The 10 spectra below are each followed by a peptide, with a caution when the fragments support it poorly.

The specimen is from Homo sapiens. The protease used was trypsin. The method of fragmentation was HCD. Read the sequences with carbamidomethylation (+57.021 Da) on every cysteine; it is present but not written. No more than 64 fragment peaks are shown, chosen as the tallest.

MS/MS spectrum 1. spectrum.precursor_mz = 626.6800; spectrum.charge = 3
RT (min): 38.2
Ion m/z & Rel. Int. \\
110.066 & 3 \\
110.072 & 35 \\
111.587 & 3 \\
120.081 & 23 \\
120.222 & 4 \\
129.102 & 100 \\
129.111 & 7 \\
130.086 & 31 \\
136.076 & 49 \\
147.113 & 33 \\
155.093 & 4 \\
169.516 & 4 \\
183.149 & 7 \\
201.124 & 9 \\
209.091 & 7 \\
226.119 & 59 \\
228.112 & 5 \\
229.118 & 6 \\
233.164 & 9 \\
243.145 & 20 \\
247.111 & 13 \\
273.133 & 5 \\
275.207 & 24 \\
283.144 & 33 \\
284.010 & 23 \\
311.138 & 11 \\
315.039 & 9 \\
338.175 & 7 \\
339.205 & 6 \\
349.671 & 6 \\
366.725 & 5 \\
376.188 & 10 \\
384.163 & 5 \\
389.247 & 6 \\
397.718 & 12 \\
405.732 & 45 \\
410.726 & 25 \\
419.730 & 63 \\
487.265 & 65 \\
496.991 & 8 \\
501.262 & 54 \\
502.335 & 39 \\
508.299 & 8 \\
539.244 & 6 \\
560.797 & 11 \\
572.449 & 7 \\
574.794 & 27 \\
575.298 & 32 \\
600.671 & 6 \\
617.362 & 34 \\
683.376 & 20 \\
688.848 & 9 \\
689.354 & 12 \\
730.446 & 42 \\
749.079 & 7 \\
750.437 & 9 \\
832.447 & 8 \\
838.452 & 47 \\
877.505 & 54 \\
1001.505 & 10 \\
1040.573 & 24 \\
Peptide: SKDRITHYFIDLNKK (99%)
PTMs: none | Theoretical neutral mass: 1877.0159 Da | Cleavages seen: 9 of 14
Explained peaks: immonium H 110.072; immonium F 120.081; y1-H2O+ 129.102; y1-NH3+ 130.086; immonium Y 136.076; y1+ 147.113; internal ID-CO 201.124; internal ID 229.118; internal NK 243.145; y2+ 275.207; internal YF-CO 283.144; internal YF 311.138; internal FID 376.188; y3+ 389.247; b7-H2O++ 410.726; b7++ 419.730; b4+ 487.265; b8++ 501.262; y4+ 502.335; internal RITH 508.299; b9++ 574.794; b9++ M+1 575.298; y5+ 617.362; b6-H2O+ 683.376; b11++ 688.848; b11++ M+1 689.354; y6+ 730.446; b7+ 838.452; y7+ 877.505; b8+ 1001.505; y8+ 1040.573

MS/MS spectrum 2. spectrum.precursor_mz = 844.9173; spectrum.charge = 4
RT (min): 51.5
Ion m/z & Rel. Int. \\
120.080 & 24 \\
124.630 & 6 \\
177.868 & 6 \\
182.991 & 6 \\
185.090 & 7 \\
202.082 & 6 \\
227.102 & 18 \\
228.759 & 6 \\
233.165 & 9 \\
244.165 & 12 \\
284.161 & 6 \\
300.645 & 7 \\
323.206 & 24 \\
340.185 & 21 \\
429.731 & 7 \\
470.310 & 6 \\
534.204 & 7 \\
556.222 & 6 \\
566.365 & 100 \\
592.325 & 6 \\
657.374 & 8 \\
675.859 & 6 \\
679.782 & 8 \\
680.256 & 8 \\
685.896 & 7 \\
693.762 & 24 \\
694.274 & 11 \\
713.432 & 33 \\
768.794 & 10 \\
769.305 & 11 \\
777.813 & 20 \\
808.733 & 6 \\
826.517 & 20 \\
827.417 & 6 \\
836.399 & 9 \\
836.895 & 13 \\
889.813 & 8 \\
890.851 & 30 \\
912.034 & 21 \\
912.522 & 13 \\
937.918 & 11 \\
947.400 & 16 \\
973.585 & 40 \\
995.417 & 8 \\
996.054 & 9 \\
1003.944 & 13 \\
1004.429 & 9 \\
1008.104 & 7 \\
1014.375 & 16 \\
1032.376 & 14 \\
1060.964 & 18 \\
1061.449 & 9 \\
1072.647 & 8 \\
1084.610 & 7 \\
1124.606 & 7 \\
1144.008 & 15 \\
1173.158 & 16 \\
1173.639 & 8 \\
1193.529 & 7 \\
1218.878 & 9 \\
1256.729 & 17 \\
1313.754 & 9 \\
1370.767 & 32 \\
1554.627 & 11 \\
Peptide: [+42.0106]-SCDKTHTCPPCPAPELLGGPSVFLFPPKPK (99%)
PTMs: acetylation on the N-terminus | Theoretical neutral mass: 3375.6454 Da | Cleavages seen: 15 of 29
Explained peaks: immonium F 120.080; internal PS 185.090; internal PE 227.102; y2+ 244.165; internal PSV 284.161; internal PPK 323.206; internal PEL 340.185; b9-H2O++ 556.222; y5+ 566.365; y12++ 657.374; y13++ 685.896; b11++ 693.762; y6+ 713.432; b13-H2O++ 768.794; b13-NH3++ 769.305; b13++ 777.813; y7+ 826.517; b15++ 890.851; y17++ 912.034; b16++ 947.400; y8+ 973.585; b17-NH3++ 995.417; y19++ 996.054; b17++ 1003.944; b8-H2O+ 1014.375; b8+ 1032.376; b19++ 1060.964; y9+ 1072.647; y21++ 1124.606; b21-H2O++ 1144.008; y22++ 1173.158; b22-H2O++ 1193.529; y11+ 1256.729; y12+ 1313.754; y13+ 1370.767; b13+ 1554.627

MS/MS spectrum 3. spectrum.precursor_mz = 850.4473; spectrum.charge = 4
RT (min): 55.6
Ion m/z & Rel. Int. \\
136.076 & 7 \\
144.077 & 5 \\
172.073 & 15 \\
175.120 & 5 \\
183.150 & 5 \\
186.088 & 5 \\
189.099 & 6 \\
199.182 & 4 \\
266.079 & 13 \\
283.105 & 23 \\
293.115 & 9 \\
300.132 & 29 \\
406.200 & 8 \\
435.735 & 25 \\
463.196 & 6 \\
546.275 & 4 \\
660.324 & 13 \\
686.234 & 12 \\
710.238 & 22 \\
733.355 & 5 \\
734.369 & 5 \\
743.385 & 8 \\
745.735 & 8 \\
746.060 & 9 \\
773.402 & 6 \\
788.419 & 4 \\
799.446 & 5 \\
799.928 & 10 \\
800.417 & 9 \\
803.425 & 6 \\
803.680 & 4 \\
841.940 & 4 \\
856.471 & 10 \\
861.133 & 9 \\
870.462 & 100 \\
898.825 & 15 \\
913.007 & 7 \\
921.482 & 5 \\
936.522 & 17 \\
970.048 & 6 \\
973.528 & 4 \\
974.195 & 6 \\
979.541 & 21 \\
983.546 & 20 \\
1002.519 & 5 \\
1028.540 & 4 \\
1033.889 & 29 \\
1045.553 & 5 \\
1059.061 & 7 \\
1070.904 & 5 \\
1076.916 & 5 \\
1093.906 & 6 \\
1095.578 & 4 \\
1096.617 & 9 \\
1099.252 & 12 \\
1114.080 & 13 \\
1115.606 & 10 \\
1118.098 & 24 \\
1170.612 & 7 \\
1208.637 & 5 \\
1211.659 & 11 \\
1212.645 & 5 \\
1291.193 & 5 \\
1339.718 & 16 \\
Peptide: NGQYELIIQLHEKEQHVQDIIPINSHFR (99%)
PTMs: none | Theoretical neutral mass: 3397.7531 Da | Cleavages seen: 17 of 27
Explained peaks: immonium Y 136.076; a2+ 144.077; b2+ 172.073; y1+ 175.120; internal GQ 186.088; b3-NH3+ 283.105; internal YE 293.115; b3+ 300.132; internal YEL 406.200; y7++ 435.735; b4+ 463.196; y5+ 660.324; y6+ 773.402; y21+++ 861.133; y7+ 870.462; y22+++ 898.825; y23+++ 936.522; y24+++ 979.541; y8+ 983.546; y25+++ 1033.889; y17++ 1045.553; y27+++ 1095.578; y18++ 1114.080; y19++ 1170.612; y10+ 1211.659; y21++ 1291.193; y11+ 1339.718

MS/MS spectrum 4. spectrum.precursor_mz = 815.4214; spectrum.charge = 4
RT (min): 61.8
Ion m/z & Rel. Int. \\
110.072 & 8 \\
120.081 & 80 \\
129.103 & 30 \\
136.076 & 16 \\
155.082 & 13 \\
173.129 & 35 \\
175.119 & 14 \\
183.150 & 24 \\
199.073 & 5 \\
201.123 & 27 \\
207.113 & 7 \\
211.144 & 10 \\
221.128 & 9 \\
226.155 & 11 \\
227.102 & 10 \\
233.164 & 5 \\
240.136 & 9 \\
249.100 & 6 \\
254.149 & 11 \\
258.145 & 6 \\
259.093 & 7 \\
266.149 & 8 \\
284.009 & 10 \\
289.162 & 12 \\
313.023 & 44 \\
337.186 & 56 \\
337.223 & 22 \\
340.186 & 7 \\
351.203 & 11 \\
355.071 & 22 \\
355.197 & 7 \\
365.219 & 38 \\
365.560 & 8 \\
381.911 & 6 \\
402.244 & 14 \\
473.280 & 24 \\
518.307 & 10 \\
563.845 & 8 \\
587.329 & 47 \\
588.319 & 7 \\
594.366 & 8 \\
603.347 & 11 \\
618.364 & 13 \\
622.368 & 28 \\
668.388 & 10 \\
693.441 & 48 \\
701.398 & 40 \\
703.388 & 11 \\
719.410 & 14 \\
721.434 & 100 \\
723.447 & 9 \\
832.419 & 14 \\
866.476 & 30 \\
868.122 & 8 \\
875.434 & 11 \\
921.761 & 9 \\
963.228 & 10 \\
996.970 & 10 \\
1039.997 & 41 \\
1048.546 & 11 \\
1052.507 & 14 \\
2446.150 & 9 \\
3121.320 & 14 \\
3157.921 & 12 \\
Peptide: RTVPPAVPGVTFLSGGQSEEEASFNLNAINR as its M+1 isotope (90%)
PTMs: none | Theoretical neutral mass: 3256.6477 Da | Cleavages seen: 9 of 30
Explained peaks: immonium F 120.081; y1+ 175.119; internal VPG 254.149; internal GVT 258.145; internal PPA 266.149; y2+ 289.162; internal PGVT 355.197; internal VPPA 365.219; y3+ 402.244; y4+ 473.280; y5+ 587.329; b12-NH3++ 603.347; b6+ 622.368; b13++ 668.388; a7+ 693.441; b14-NH3++ 703.388; b7+ 721.434; y9+ 1048.546

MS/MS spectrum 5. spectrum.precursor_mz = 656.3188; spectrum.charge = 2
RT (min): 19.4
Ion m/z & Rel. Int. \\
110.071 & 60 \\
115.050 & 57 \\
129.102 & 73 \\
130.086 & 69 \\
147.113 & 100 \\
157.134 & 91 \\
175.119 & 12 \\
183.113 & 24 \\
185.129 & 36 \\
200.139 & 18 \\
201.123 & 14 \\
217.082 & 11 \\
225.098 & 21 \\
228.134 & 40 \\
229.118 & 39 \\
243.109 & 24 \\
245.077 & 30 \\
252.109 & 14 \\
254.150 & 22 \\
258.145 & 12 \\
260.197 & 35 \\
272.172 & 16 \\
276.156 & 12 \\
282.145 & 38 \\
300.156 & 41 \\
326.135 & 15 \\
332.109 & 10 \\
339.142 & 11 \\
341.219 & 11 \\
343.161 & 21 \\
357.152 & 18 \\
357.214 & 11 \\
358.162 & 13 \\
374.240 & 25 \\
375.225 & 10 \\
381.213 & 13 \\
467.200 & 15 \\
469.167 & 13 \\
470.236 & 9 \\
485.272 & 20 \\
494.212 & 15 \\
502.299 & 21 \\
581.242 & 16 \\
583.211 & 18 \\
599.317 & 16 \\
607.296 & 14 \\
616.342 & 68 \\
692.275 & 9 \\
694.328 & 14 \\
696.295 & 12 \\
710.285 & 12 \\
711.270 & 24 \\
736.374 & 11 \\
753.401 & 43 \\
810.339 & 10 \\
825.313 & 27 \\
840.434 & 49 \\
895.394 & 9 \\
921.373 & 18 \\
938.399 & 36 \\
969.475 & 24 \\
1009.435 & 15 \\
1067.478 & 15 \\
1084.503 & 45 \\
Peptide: [+43.0058]-ALDESHNQNLK (99%)
PTMs: carbamylation on the N-terminus | Theoretical neutral mass: 1310.6215 Da | Cleavages seen: 10 of 10
Explained peaks: immonium H 110.071; b1+ 115.050; y1-H2O+ 129.102; y1-NH3+ 130.086; y1+ 147.113; a2+ 200.139; internal LD-CO 201.123; internal ES 217.082; internal SH 225.098; b2+ 228.134; internal LD 229.118; internal NQ 243.109; internal DE 245.077; internal HN 252.109; y2+ 260.197; internal DES 332.109; internal SHN 339.142; b3+ 343.161; internal NQN 357.152; y3-NH3+ 357.214; internal LDE 358.162; y3+ 374.240; internal SHNQ 467.200; internal DESH 469.167; internal NQNL 470.236; y4-NH3+ 485.272; internal HNQN 494.212; y4+ 502.299; y5-NH3+ 599.317; y5+ 616.342; b6+ 696.295; y6-NH3+ 736.374; y6+ 753.401; b7+ 810.339; y7+ 840.434; b8-NH3+ 921.373; b8+ 938.399; y8+ 969.475; y9-NH3+ 1067.478; y9+ 1084.503

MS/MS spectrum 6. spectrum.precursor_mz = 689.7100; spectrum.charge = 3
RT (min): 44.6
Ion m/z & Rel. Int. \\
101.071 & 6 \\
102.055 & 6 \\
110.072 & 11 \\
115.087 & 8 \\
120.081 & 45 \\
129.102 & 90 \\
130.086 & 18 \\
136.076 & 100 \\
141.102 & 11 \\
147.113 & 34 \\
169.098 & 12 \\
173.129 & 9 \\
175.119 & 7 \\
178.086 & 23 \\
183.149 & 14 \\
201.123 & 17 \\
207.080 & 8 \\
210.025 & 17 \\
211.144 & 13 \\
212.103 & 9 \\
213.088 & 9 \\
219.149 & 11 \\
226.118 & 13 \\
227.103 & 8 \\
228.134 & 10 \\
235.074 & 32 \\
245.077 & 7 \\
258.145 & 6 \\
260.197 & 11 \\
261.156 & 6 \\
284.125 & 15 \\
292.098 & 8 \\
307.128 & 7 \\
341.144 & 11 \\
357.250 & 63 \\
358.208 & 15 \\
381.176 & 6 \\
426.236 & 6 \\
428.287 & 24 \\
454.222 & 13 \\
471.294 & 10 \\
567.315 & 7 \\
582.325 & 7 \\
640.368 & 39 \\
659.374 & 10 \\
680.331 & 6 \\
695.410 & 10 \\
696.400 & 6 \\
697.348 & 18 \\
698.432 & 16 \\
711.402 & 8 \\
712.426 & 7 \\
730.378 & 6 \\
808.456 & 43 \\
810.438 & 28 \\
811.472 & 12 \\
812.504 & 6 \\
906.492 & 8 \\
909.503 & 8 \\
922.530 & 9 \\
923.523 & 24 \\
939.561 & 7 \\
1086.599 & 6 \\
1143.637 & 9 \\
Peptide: DLKPENLLYATPAPDAPLK as its M+1 isotope (90%)
PTMs: none | Theoretical neutral mass: 2065.1096 Da | Cleavages seen: 11 of 18
Explained peaks: immonium E 102.055; y1-H2O+ 129.102; y1-NH3+ 130.086; immonium Y 136.076; internal PA-CO 141.102; y1+ 147.113; internal PA 169.098; internal PL-CO 183.149; a2+ 201.123; internal PL 211.144; internal PD 213.088; internal PE 227.103; internal NL 228.134; y2+ 260.197; internal APD 284.125; internal PEN 341.144; y3+ 357.250; internal PAPD 381.176; y4+ 428.287; internal PENLL 567.315; y6+ 640.368; b6-NH3+ 680.331; b6+ 697.348; y7+ 711.402; internal PENLLY 730.378; y8+ 808.456; b7+ 810.438; b8-NH3+ 906.492; y9+ 909.503; b8+ 923.523

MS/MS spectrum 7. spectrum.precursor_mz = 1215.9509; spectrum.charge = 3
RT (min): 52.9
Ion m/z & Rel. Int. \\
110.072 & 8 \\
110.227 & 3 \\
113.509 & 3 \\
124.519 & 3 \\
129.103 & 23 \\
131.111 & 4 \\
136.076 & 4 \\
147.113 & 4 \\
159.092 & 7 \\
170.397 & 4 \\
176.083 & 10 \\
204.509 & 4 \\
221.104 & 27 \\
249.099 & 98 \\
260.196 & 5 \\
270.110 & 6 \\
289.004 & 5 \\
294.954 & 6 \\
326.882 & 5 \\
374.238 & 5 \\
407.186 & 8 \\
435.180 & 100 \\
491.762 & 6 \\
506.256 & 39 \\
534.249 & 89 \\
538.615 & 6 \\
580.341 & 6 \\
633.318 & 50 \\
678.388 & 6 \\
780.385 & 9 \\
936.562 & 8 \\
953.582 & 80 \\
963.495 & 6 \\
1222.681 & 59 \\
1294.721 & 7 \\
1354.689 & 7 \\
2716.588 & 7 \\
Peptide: [-17.0265]-QHWVVFKETTLSYYKSQDEAPGDPIQQLNLK (90%)
PTMs: cyclisation to pyroglutamate on the N-terminus | Theoretical neutral mass: 3644.8151 Da | Cleavages seen: 10 of 30
Explained peaks: immonium H 110.072; y1-H2O+ 129.103; immonium Y 136.076; y1+ 147.113; immonium W 159.092; a2+ 221.104; b2+ 249.099; y2+ 260.196; internal PGD 270.110; y3+ 374.238; a3+ 407.186; b3+ 435.180; a4+ 506.256; b4+ 534.249; b5+ 633.318; b6+ 780.385; y8-NH3+ 936.562; y8+ 953.582; y11+ 1222.681

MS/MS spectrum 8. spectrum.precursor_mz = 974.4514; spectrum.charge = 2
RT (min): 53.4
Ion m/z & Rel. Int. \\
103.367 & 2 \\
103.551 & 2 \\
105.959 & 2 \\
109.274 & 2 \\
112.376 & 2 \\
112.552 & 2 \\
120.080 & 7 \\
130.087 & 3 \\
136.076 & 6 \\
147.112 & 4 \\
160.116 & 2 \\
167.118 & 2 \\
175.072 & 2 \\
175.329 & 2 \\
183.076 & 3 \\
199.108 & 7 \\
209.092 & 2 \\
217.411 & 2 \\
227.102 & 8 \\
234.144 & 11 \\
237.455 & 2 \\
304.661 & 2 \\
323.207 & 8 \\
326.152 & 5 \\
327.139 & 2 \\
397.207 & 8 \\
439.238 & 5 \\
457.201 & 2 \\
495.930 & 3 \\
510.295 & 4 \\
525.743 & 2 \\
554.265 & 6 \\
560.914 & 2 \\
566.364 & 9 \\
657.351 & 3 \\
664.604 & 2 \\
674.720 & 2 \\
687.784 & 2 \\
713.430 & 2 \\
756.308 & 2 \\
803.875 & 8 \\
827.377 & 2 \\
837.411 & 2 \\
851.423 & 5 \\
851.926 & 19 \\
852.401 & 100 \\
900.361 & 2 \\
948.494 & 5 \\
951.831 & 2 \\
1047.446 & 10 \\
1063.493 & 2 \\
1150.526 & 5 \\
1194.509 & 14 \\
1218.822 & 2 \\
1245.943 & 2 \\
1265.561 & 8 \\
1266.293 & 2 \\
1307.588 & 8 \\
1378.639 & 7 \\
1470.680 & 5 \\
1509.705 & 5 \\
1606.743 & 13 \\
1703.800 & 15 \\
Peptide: [+42.0106]-TTPPMLDSDGSFFLYSK (99%)
PTMs: acetylation on the N-terminus | Theoretical neutral mass: 1946.8972 Da | Cleavages seen: 13 of 16
Explained peaks: immonium F 120.080; y1-NH3+ 130.087; immonium Y 136.076; y1+ 147.112; internal TP 199.108; b2-H2O+ 227.102; y2+ 234.144; internal PPM 326.152; y3+ 397.207; internal PPML 439.238; y4+ 510.295; internal PPMLD 554.265; y5+ 657.351; y14++ 803.875; y15++ 852.401; y8+ 948.494; y9+ 1063.493; y10+ 1150.526; y11+ 1265.561; y12+ 1378.639; y13+ 1509.705; y14+ 1606.743; y15+ 1703.800

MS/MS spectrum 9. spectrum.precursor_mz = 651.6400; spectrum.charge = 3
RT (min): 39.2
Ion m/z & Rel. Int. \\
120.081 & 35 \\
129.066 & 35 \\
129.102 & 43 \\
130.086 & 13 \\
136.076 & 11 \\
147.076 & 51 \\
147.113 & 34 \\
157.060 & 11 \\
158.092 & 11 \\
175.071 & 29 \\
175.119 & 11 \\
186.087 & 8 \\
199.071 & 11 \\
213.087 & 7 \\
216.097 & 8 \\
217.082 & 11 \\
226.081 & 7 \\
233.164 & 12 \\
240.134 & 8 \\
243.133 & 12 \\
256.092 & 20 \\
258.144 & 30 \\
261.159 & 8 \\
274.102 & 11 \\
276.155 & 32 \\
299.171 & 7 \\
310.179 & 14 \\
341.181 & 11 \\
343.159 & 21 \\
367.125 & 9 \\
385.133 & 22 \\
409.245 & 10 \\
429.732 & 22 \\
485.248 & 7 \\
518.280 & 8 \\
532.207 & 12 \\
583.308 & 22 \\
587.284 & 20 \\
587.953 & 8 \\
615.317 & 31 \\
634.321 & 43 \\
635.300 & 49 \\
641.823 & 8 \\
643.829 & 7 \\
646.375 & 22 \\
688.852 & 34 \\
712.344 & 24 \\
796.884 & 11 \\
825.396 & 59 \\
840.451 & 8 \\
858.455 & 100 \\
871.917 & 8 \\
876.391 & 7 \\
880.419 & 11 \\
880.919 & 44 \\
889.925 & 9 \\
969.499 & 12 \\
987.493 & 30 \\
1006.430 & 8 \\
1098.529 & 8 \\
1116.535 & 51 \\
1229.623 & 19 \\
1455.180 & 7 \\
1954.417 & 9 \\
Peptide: SSQ[+0.9840]GSEFLEEPDKLEEK (55%) / SSQGSEFLEEPDKLEEK as its M+1 isotope (45%)
Explained peaks, assuming the first: immonium F 120.081; y1-H2O+ 129.102; y1-NH3+ 130.086; a2+ 147.076; y1+ 147.113; b2-H2O+ 157.060; b2+ 175.071; internal SQ[+0.9840]-H2O 199.071; internal PD 213.087; internal SQ[+0.9840] 217.082; internal FL-CO 233.164; internal LE 243.133; internal SQ[+0.9840]G-H2O 256.092; y2-H2O+ 258.144; internal FL 261.159; internal SQ[+0.9840]G 274.102; y2+ 276.155; internal PDK 341.181; y7++ 429.732; y8-H2O++ 485.248; y4+ 518.280; internal PDKLE 583.308; y10++ 615.317; y5+ 646.375; y11++ 688.852; y13++ 796.884; y14++ 825.396; y7-H2O+ 840.451; y7+ 858.455; y15-H2O++ 880.919; y15++ 889.925; y8+ 987.493; y9-H2O+ 1098.529; y9+ 1116.535; y10+ 1229.623

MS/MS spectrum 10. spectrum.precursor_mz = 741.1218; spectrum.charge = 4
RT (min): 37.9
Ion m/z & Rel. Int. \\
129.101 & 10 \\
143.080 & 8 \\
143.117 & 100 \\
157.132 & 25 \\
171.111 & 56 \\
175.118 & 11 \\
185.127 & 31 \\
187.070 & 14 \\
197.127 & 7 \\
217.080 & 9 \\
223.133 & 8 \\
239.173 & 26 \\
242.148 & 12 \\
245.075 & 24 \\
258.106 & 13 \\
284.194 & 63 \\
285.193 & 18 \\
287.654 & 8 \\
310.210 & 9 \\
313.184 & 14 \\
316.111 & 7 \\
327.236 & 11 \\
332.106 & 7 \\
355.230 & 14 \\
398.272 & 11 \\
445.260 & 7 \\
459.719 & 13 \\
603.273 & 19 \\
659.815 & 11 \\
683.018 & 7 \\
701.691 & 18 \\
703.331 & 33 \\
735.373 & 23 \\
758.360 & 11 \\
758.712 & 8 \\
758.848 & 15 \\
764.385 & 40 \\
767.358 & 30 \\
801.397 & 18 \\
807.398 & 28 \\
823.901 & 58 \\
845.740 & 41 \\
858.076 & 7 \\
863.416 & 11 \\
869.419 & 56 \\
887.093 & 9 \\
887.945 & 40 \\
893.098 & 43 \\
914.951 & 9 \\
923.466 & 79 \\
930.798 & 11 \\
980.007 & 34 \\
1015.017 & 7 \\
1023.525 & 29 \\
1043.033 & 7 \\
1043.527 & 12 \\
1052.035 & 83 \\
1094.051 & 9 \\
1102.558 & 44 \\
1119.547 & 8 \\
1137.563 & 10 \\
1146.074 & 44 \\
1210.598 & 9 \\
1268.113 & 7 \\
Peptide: GILAADESTGSIAKRLQSIGTENTEENR as its M+1 isotope (90%)
PTMs: none | Theoretical neutral mass: 2959.4847 Da | Cleavages seen: 14 of 27
Explained peaks: internal AA 143.080; a2+ 143.117; internal LA-CO 157.132; b2+ 171.111; y1+ 175.118; internal LA 185.127; internal AD 187.070; internal ES 217.080; internal LQ 242.148; internal DE 245.075; internal AAD 258.106; b3+ 284.194; internal ADE 316.111; a4+ 327.236; internal DES 332.106; b4+ 355.230; y19+++ 701.691; y20+++ 735.373; y21+++ 764.385; y22+++ 807.398; y14++ 823.901; y23+++ 845.740; y24+++ 869.419; y15++ 887.945; y25+++ 893.098; y16-NH3++ 914.951; y16++ 923.466; y26+++ 930.798; y17++ 980.007; y18-NH3++ 1015.017; y18++ 1023.525; y19-H2O++ 1043.033; y19-NH3++ 1043.527; y19++ 1052.035; y20-NH3++ 1094.051; y20++ 1102.558; y21-NH3++ 1137.563; y21++ 1146.074; y22++ 1210.598; y23++ 1268.113